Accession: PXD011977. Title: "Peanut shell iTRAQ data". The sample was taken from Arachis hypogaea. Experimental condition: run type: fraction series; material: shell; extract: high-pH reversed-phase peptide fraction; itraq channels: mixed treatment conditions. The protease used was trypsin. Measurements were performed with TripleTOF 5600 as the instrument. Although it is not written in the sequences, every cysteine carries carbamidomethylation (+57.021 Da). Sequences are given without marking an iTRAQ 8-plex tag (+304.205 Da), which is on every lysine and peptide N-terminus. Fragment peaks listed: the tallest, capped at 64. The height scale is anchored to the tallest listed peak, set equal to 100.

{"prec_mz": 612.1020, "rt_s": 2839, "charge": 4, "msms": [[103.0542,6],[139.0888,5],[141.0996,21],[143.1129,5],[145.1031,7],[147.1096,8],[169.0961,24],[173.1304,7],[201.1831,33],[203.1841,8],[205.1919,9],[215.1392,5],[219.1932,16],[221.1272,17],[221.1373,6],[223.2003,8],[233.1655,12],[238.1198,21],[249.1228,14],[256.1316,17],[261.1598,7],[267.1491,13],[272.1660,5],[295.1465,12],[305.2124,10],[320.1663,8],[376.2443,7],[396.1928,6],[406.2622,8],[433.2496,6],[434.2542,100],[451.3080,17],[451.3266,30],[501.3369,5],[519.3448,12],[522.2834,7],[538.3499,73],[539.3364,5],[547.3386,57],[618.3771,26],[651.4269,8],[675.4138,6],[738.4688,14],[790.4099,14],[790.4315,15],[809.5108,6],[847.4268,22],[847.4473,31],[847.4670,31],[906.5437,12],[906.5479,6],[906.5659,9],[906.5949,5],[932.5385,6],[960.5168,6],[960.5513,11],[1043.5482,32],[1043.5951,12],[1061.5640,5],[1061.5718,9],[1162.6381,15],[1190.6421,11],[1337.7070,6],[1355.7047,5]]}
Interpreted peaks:
451.3266	y1
538.3499	y2
651.4269	y3
738.4688	y4
809.5108	y5
906.5479	y6
434.2542	b1
547.3386	b2
618.3771	b3
790.4315	b5
847.4473	b6
960.5168	b7
1061.5718	b8
1355.7047	b10
960.5513	y7-NH3
1043.5482	b8-H2O
1190.6421	b9-H2O
1337.7070	b10-H2O
406.2622	a1
519.3448	a2
932.5385	a7
169.0961	int(AP)
215.1392	int(LT)
221.1272	int(TF-CO)
233.1655	int(FI-CO)
249.1228	int(TF)
261.1598	int(FI)
267.1491	int(FF-CO)
295.1465	int(FF)
396.1928	int(TFF)
305.2124	cleaved tag
Peptide candidates:
* EIAGDGLTFFIAPASISK	0.99
Modifications: only the fixed ones
Calculated monoisotopic mass: 2444.3776 Da
Precursor mass error: +0.5 ppm
From protein: Agglutinin (Ahy_B09g099017, A0A444XSM6)
Protein positions: 113-130
Species: Arachis hypogaea
Stretches of unproven order: G4-D5, I11-A12